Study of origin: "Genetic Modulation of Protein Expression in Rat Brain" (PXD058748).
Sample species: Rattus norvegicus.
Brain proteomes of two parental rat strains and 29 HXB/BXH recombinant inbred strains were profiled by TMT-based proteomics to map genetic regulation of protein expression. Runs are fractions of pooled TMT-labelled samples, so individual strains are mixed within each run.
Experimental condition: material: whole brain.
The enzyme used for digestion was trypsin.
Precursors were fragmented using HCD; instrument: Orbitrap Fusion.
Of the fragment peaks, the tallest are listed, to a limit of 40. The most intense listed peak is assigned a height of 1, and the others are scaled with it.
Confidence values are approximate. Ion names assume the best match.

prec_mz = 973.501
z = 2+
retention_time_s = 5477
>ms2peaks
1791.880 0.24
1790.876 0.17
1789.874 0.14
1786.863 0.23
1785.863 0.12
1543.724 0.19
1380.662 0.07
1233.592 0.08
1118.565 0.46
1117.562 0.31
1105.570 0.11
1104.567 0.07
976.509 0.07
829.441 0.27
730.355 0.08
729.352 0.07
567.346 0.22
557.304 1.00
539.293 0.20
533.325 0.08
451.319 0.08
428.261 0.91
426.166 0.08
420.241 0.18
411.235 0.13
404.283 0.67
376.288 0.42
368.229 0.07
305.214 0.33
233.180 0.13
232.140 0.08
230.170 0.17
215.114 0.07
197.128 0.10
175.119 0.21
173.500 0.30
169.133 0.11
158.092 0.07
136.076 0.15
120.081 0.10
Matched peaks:
175.119  y_1 +R
232.140  y_2 +G
428.261  y_4 +PV
557.304  y_5 +E
729.352  y_7 +GD
1117.562  y_10 +FQI
404.283  b_1 +[+304.2071]-V
567.346  b_2 +Y
829.441  b_4 +FD
976.509  b_5 +F
1104.567  b_6 +Q
158.092  y_1-NH3
215.114  y_2-NH3
411.235  y_4-NH3
539.293  y_5-H2O
376.288  a_1
169.133  internal PV-CO
197.128  internal PV
426.166  internal YFD
120.081  immonium F
136.076  immonium Y
305.214  tag ion
Sequences that fit:
  [+304.2071]-VYFDFQIGDEPVGR | 99%
Calculated monoisotopic mass: 1944.9906 Da | Explained intensity: 66% | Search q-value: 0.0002 | Protein: Peptidyl-prolyl cis-trans isomerase B (Ppib, P24368) | Species: Rattus norvegicus | Precursor neutral mass: 1944.987 Da